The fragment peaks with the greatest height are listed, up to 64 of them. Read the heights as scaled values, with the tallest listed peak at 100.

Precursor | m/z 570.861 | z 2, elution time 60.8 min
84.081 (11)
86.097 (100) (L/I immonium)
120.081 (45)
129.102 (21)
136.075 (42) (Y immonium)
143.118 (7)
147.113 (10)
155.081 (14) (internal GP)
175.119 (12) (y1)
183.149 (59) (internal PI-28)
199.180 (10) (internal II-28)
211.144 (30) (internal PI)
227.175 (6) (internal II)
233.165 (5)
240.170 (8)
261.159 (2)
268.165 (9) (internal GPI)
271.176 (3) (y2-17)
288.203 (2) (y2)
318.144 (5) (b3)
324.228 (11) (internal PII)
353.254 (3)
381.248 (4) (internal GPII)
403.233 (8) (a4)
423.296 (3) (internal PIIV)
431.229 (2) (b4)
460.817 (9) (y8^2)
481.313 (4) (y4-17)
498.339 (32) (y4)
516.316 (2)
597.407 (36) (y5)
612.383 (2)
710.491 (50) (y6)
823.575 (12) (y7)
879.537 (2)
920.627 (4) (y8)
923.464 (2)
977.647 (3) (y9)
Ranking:
1) YGPIIVPIIR - near certain, 99%
Elemental formula: C56H93N13O12
Explained intensity: 80%
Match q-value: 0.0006
Taxon: Bos taurus
Precursor neutral mass: 1139.707 Da

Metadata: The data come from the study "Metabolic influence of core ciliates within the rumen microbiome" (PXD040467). The sample material stems from Bos taurus. Experimental condition: material: rumen fluid; extract: SDS lysate, in-gel tryptic digest. Proteins were subjected to digestion with trypsin. Note that the instrument was Q Exactive HF.